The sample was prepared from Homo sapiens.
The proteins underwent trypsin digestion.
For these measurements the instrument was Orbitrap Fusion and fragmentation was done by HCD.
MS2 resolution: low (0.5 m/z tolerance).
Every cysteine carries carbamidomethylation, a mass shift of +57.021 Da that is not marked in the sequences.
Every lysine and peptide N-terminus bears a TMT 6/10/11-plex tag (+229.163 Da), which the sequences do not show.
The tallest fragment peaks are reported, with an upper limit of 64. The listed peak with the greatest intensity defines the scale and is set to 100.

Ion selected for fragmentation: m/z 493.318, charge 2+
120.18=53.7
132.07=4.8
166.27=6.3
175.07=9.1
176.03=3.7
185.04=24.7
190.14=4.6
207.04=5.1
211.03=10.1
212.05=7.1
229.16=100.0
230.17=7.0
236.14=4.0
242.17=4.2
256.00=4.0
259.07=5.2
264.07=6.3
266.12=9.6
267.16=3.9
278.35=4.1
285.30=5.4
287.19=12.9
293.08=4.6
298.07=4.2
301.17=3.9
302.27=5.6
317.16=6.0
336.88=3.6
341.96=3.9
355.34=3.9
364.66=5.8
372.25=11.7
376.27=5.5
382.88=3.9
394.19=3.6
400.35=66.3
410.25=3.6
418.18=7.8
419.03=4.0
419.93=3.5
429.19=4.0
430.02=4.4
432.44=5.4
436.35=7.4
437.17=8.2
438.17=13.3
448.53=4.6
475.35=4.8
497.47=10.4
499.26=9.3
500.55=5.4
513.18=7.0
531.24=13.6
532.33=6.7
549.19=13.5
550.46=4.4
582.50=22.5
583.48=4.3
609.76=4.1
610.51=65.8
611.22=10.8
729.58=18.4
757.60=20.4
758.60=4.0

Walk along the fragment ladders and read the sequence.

With a charge of 2+, the precursor at m/z 493.318 amounts to 984.621 Da as a neutral molecule.

y ions in order from the C-terminus, measured from water plus a proton (19.018):
y1 132.07: +113.05 = L/I
y2 229.16: +97.09 = P
y3 376.27: +147.11 = F
MH+ minus the last y ion: 609.36 = an unread stretch

For the b series, read from the N-terminus and start from a proton (1.007):
b1 287.19: +286.18 = G with the terminal +229.16
b2 400.35: +113.16 = L/I
b3 497.47: +97.12 = P
b4 610.51: +113.04 = L/I
b5 757.60: +147.09 = F
Last b ion to MH+ minus water: 210.02 = tentatively L/I + P, order unknown

The peptide matched here is GLPLFPL; its mass is calculated as 984.621 Da. The steps do not tell L from I, so the letters chosen there are not shown by the ladders.

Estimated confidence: confident, 98%
Interpreted peaks:
120.18: imm(F)
132.07: y(1)
229.16: y(2)
287.19: b(1)
372.25: a(2)
376.27: y(3)
400.35: b(2)
497.47: b(3)
582.50: a(4)
610.51: b(4)
729.58: a(5)
757.60: b(5)
758.60: b(5) iso1